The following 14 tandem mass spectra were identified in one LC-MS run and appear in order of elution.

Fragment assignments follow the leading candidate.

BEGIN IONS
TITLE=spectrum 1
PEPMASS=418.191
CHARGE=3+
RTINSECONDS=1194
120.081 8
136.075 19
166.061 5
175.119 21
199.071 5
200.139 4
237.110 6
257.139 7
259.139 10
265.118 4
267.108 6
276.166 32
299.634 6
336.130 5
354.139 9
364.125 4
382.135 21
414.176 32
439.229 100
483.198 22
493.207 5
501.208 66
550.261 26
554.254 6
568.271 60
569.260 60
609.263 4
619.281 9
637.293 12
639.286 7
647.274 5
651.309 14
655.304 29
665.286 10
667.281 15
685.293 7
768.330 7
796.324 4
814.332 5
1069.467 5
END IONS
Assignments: y1 +R = 175.119, y2 +T = 276.166, y3 +Y = 439.229, y4 +E = 568.271, y5 +S = 655.304, b3 +FHE = 414.176, b4 +S = 501.208, b5^2+ +P = 299.634, b6 +S = 685.293, b7 +E = 814.332, y2-NH3 = 259.139, y4-H2O = 550.261, y5-H2O = 637.293, b4-H2O = 483.198, b6-H2O = 667.281, b7-H2O = 796.324, a2 = 257.139, int(YT) = 265.118, int(HE) = 267.108, int(HES-H2O) = 336.130, int(HES) = 354.139, imm F = 120.081, imm Y = 136.075
Possible sequences:
- FHESPSEYTR, 0.99
PTMs: none | Elemental formula: C55H77N15O19 | Source protein: UvrABC system protein A (uvrA, P63382) | Observed mass: 1251.551 Da

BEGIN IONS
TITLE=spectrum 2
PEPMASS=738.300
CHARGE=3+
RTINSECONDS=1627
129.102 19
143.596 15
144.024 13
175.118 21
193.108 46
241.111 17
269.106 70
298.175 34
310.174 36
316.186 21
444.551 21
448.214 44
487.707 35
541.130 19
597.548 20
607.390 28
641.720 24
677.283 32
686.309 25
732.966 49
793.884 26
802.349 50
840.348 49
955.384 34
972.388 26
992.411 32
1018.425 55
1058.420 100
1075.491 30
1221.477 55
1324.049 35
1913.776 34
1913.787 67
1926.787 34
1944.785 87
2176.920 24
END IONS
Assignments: y1 +R = 175.118, y4 +SGE = 448.214, y6 +ND = 677.283, y7 +Y = 840.348, y9 +SM = 1058.420, y10 +Y = 1221.477, y17 = 1944.785, b2 +HM = 269.106, b9 = 992.411, y17-H2O = 1926.787, b9-H2O^2+ = 487.707, a2 = 241.111
Possible sequences:
- HMHGFGSHTYSMYNDSGER, 0.90
PTMs: none | Elemental formula: C93H129N29O31S2 | Observed mass: 2211.878 Da

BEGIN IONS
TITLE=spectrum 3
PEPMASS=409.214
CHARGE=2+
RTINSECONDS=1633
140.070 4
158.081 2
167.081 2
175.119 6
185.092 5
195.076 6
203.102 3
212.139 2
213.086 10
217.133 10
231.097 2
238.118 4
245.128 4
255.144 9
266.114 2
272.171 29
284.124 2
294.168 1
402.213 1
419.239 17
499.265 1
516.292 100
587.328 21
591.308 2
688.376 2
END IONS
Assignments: y1 +R = 175.119, y2 +P = 272.171, y3 +F = 419.239, y4 +P = 516.292, y5 +A = 587.328, y5^2+ = 294.168, y6 +T = 688.376, b2 +ET = 231.097, y2-NH3 = 255.144, y3-NH3 = 402.213, y4-NH3 = 499.265, b2-H2O = 213.086, b3-H2O = 284.124, a2 = 203.102, int(PF-CO) = 217.133, int(PF) = 245.128
Possible sequences:
- ETAPFPR, 0.99
PTMs: none | Elemental formula: C37H56N10O11 | Source protein: Asparagine--tRNA ligase (asnS, P67571) | Observed mass: 816.413 Da

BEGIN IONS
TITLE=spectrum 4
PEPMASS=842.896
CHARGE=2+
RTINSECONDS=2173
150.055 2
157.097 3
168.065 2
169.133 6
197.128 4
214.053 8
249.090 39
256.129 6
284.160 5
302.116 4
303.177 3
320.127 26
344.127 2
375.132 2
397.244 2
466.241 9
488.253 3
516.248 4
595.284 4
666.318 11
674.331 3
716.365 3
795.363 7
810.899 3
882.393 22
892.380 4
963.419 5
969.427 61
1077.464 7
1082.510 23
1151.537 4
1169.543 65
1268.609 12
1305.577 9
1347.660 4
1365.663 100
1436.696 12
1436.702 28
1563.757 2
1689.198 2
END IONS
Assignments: y2 +QR = 303.177, y3 +Y = 466.241, y4 +E = 595.284, y5 +A = 666.318, y6 +E = 795.363, y7 +S = 882.393, y8 +S = 969.427, y9 +L = 1082.510, y10 +S = 1169.543, y11 +V = 1268.609, y12 +P = 1365.663, y13 +A = 1436.702, b2 +TM(+15.99) = 249.090, b3 +A = 320.127, b5 +PV = 516.248, b7 +SL = 716.365, y10-H2O = 1151.537, y12-H2O = 1347.660, y12-H2O^2+ = 674.331, b3-CH4SO = 256.129, b3-H2O = 302.116, a5 = 488.253, precursor-CH4SO^2+ = 810.899, int(PV-CO) = 169.133, int(PV) = 197.128, int(PVS) = 284.160, int(PVSL) = 397.244
Possible sequences:
- TM(+15.99)APVSLSSEAEYQR, 0.99
PTMs: oxidation on M2 | Elemental formula: C70H113N19O27S | Source protein: Ornithine aminotransferase 2 (rocD2, P60297) | Observed mass: 1683.777 Da

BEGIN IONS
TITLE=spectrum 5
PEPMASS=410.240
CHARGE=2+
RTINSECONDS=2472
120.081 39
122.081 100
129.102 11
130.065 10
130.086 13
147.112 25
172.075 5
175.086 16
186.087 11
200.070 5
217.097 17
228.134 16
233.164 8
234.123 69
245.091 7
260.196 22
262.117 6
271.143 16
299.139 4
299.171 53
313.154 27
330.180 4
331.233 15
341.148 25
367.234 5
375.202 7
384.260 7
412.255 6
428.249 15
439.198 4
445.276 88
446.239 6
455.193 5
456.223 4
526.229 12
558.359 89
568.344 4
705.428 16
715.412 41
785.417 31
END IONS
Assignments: y1 +K = 147.112, y2 +I = 260.196, y3 +A = 331.233, y4 +N = 445.276, y5 +I = 558.359, y6 +F = 705.428, b2 +NF = 262.117, b3 +I = 375.202, y1-H2O = 129.102, y1-NH3 = 130.086, y4-NH3 = 428.249, b2-NH3 = 245.091, a2 = 234.123, int(NA) = 186.087, int(IN) = 228.134, int(INA) = 299.171, int(INAI) = 412.255, int(FINA) = 446.239, imm F = 120.081
Possible sequences:
- NFINAIK, 0.99
PTMs: none | Elemental formula: C38H62N10O10 | Observed mass: 818.465 Da

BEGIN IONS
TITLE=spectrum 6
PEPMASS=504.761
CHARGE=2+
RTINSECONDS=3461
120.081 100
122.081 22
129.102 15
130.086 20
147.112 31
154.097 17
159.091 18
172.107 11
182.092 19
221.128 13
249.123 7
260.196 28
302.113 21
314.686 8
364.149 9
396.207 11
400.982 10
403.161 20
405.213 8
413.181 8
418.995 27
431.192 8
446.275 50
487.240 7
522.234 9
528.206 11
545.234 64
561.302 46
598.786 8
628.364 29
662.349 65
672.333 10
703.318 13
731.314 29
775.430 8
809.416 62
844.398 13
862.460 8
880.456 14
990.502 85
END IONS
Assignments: y1 +K = 147.112, y2 +L = 260.196, y3 +W = 446.275, y4 +D = 561.302, y5 +T = 662.349, y6 +F = 809.416, y6^2+ = 405.213, y7 +A = 880.456, y1-H2O = 129.102, y1-NH3 = 130.086, y6-H2O^2+ = 396.207, b2-H2O = 182.092, b4-NH3 = 431.192, b5-H2O = 545.234, b6-H2O = 731.314, b7-H2O = 844.398, a2 = 172.107, int(FT-CO) = 221.128, int(FT) = 249.123, int(DW) = 302.113, int(FTD) = 364.149, int(TDW) = 403.161, imm F = 120.081, imm W = 159.091
Possible sequences:
- QAFTDWLK, 0.99
PTMs: none | Elemental formula: C48H69N11O13 | Source protein: Heme oxygenase (staphylobilin-producing) 1 (isdG, Q99UW8) | Observed mass: 1007.507 Da

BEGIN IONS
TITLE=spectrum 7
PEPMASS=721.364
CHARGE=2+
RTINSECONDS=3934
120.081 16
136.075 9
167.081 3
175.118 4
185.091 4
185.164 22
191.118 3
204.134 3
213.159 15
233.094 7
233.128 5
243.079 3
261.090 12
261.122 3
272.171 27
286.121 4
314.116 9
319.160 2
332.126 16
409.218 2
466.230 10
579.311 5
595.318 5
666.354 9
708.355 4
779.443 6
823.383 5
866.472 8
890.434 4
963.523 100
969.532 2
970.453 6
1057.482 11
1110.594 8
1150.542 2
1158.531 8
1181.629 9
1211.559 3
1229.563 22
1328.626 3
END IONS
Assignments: y2 +GK = 204.134, y3 +D = 319.160, y4 +F = 466.230, y5 +I = 579.311, y6 +E = 708.355, y7 +D = 823.383, y8 +F = 970.453, y9 +S = 1057.482, y10 +T = 1158.531, y11 +A = 1229.563, y12 +V = 1328.626, b2 +IV = 213.159, y11-H2O = 1211.559, a2 = 185.164, imm F = 120.081
Possible sequences:
- IVATSFDEIFDGK, 0.99
PTMs: none | Elemental formula: C66H100N14O22 | Source protein: ATP-dependent 6-phosphofructokinase (pfkA, P65694) | Observed mass: 1440.713 Da

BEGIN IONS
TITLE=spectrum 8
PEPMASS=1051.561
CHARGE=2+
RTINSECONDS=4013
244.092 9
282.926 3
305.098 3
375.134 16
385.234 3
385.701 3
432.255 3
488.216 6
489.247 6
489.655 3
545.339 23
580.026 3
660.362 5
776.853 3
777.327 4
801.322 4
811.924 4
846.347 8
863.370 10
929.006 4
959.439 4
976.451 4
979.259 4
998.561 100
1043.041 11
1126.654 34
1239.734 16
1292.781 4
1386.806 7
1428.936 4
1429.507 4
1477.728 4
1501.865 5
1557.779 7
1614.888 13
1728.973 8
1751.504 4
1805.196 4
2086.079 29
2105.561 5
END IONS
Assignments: y4 = 432.255, y5 +L = 545.339, y6 +D = 660.362, y10 = 998.561, y11 +K = 1126.654, y12 +I = 1239.734, y13 +F = 1386.806, y15 +NN = 1614.888, b2 +NE = 244.092, b3 +M = 375.134, b4 +I = 488.216, b7 +NNF = 863.370, b8 +I = 976.451, b14 = 1557.779, b7-NH3 = 846.347, precursor-NH3^2+ = 1043.041, int(INNF) = 489.247
Possible sequences:
- NEMINNFIKPGLADLAVSR, 0.99
PTMs: none | Elemental formula: C92H152N26O28S | Source protein: Methionine--tRNA ligase (metG, P67578) | Observed mass: 2101.107 Da

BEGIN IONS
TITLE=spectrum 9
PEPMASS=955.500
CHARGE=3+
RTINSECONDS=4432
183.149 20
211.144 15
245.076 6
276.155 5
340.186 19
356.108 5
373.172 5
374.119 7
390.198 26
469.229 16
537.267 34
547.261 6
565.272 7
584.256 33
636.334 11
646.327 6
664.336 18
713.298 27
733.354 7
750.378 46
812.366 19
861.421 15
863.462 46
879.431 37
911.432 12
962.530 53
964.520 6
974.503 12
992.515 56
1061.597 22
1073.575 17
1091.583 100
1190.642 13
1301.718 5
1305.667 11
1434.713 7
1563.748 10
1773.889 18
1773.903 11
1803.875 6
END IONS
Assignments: y2 +EK = 276.155, y3 +N = 390.198, y4 +F = 537.267, y5 +V = 636.334, y6 +N = 750.378, y7 +I = 863.462, y8 +V = 962.530, y9 +V = 1061.597, y10 +E = 1190.642, y11 +D = 1305.667, y12 +E = 1434.713, y13 +E = 1563.748, y15 +PI = 1773.889, b5 = 565.272, b6 +V = 664.336, b8 +SQ = 879.431, b9 +I = 992.515, b10 +V = 1091.583, b12 +PI = 1301.718, b16 = 1803.875, y3-NH3 = 373.172, b5-H2O = 547.261, b6-H2O = 646.327, b8-H2O = 861.421, b9-H2O = 974.503, b10-H2O = 1073.575, a9 = 964.520, int(PI-CO) = 183.149, int(PI) = 211.144, int(ED) = 245.076, int(PIE) = 340.186, int(EED-H2O) = 356.108, int(EED) = 374.119, int(PIEE) = 469.229, int(PIEED) = 584.256, int(PIEEDE) = 713.298
Possible sequences:
- ELGQHVSQIVPIEEDEVVINVFNEK, 0.90
PTMs: none | Elemental formula: C127H202N32O43 | Observed mass: 2863.478 Da

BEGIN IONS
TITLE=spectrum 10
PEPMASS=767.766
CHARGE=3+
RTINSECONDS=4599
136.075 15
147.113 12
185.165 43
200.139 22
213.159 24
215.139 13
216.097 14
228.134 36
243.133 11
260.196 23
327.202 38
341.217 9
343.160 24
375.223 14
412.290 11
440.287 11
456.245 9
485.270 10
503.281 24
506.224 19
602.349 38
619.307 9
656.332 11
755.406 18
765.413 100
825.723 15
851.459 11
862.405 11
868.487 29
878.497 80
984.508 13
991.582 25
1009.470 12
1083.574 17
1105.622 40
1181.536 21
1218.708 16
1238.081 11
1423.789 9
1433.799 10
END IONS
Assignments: y1 +K = 147.113, y2 +I = 260.196, y3 +D = 375.223, y4 +Q = 503.281, y5 +V = 602.349, y6 +Y = 765.413, y7 +L = 878.497, y8 +L = 991.582, y9 +N = 1105.622, y10 +L = 1218.708, y12 +SQ = 1433.799, b2 +VI = 213.159, b3 +N = 327.202, b4 +I = 440.287, b7 +NSN = 755.406, b8 +I = 868.487, b10 +SQ = 1083.574, b13 +LNL = 1423.789, y4-H2O = 485.270, b8-NH3 = 851.459, a2 = 185.165, a4 = 412.290, int(IN-CO) = 200.139, int(SQ) = 216.097, int(IN) = 228.134, int(INI) = 341.217, int(VQD) = 343.160, int(VQDI) = 456.245, int(YVQD) = 506.224, imm Y = 136.075
Possible sequences:
- VININSNISQLNLLYVQDIK, 0.99
PTMs: none | Elemental formula: C103H173N27O32 | Observed mass: 2300.276 Da

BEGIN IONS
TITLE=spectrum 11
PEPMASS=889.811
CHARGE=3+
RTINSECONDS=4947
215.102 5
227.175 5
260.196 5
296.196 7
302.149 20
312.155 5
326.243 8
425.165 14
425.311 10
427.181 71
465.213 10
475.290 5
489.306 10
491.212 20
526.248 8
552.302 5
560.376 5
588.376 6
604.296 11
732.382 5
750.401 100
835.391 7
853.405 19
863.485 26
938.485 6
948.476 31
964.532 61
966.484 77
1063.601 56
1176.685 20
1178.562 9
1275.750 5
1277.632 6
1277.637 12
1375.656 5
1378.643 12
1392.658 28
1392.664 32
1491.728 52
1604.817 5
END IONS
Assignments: y2 +LK = 260.196, y4 +YE = 552.302, y6 +PT = 750.401, y7 +I = 863.485, y8 +T = 964.532, y9 +V = 1063.601, y10 +I = 1176.685, y11 +V = 1275.750, b8 = 853.405, b9 +I = 966.484, b11 +PD = 1178.562, b12 +V = 1277.637, b13 +D = 1392.664, b14 +V = 1491.728, b15 +I = 1604.817, y6-H2O = 732.382, b8-H2O = 835.391, b9-H2O = 948.476, int(DV) = 215.102, int(PDV) = 312.155, int(PDVD) = 427.181, int(PTYE) = 491.212, int(PDVDV) = 526.248, int(PTYEL) = 604.296
Possible sequences:
- ETSVAHIDIPDVDVIVTIPTYELK, 0.99
PTMs: none | Elemental formula: C121H195N27O40 | Source protein: Homoserine kinase (thrB, P65228) | Observed mass: 2666.411 Da

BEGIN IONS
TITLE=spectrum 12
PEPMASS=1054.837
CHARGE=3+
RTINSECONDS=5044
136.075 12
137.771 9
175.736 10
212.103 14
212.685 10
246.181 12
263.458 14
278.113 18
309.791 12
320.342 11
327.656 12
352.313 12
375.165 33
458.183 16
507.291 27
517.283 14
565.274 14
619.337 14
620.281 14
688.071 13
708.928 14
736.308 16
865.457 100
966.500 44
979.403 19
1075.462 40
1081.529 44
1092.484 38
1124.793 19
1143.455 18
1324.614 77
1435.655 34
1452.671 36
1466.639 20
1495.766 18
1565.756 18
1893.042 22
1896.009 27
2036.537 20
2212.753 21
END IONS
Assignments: y2 +VK = 246.181, y4 +NF = 507.291, y7 +PNF = 865.457, y8 +T = 966.500, y9 +D = 1081.529, y11 +NE = 1324.614, y12 +Q = 1452.671, y13 +I = 1565.756, b2 +YN = 278.113, b6 = 736.308, b8 +NE = 979.403, b9 +I = 1092.484, y12-NH3 = 1435.655, b9-NH3 = 1075.462, b12-H2O = 1466.639, int(PN) = 212.103, int(PNFNF) = 620.281, imm Y = 136.075
Possible sequences:
- YNTEDINEIYQTLIQNEDTPNFNFVK, 0.90
PTMs: none | Elemental formula: C141H208N34O49 | Observed mass: 3161.489 Da

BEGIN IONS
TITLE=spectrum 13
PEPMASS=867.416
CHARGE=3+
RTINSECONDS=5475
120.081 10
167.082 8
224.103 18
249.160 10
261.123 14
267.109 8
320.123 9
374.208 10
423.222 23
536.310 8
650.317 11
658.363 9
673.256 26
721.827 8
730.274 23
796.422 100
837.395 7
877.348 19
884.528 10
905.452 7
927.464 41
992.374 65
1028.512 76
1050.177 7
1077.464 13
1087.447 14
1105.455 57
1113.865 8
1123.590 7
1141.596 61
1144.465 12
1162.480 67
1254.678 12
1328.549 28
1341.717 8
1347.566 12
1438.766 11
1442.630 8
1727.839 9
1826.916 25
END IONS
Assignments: y3 +FEK = 423.222, y4 +I = 536.310, y6 +PY = 796.422, y7 +M = 927.464, y8 +T = 1028.512, y9 +L = 1141.596, y10 +I = 1254.678, y11 +S = 1341.717, y12 +P = 1438.766, b2 +HE = 267.109, b6 = 673.256, b7 +G = 730.274, b8 +F = 877.348, b9 +D = 992.374, b10 +L = 1105.455, b11 +G = 1162.480, b16^2+ = 837.395, y9-H2O = 1123.590, b10-H2O = 1087.447, b11-H2O = 1144.465, b13-H2O = 1328.549, a10 = 1077.464, int(PY) = 261.123, int(DGF) = 320.123, int(PYI) = 374.208, int(PYIFE) = 650.317, imm F = 120.081
Possible sequences:
- HESDGFGFDLGPSILTMPYIFEK, 0.99
PTMs: none | Elemental formula: C121H174N26O36S | Source protein: 4,4'-diaponeurosporene oxygenase (crtP, Q99R73) | Observed mass: 2599.226 Da

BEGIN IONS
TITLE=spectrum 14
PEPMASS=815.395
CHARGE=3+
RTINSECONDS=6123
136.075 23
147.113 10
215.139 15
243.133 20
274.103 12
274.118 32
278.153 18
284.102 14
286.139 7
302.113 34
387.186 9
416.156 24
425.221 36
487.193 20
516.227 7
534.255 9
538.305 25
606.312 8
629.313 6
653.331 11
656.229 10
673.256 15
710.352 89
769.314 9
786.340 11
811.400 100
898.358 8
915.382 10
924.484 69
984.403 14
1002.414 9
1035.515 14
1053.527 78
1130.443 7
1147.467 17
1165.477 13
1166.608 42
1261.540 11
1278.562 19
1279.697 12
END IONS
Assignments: y1 +K = 147.113, y2 +M = 278.153, y3 +F = 425.221, y4 +I = 538.305, y5 +D = 653.331, y6 +G = 710.352, y7 +T = 811.400, y8 +I = 924.484, y9 +E = 1053.527, y10 +I = 1166.608, y11 +L = 1279.697, b2 +DW = 302.113, b3 +N = 416.156, b4 +A = 487.193, b6 +GE = 673.256, b7 +L = 786.340, b8 +E = 915.382, b9 +S = 1002.414, b10 +Y = 1165.477, b11 +L = 1278.562, y9-H2O = 1035.515, b2-H2O = 284.102, b6-NH3 = 656.229, b7-NH3 = 769.314, b8-NH3 = 898.358, b9-H2O = 984.403, b10-H2O = 1147.467, b11-NH3 = 1261.540, a2 = 274.118, int(IT) = 215.139, int(EL) = 243.133, int(TGD) = 274.103, int(GDI) = 286.139, int(ITGD) = 387.186, imm Y = 136.075
Possible sequences:
- DWNAGELESYLIEITGDIFMK, 0.99
PTMs: none | Elemental formula: C111H166N24O36S | Source protein: 6-phosphogluconate dehydrogenase, decarboxylating (gnd, Q931R3) | Observed mass: 2443.163 Da

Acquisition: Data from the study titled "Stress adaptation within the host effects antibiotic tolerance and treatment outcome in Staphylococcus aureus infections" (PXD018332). Derived from Staphylococcus aureus. Insoluble protein fraction digested with trypsin by microwave-assisted digestion (60°C, 30 min), dried, dissolved in 0.1% formic acid; nanoAcquity UPLC coupled to Q Exactive, HCD fragmentation. The digestion used trypsin. The measurements were made on Q Exactive.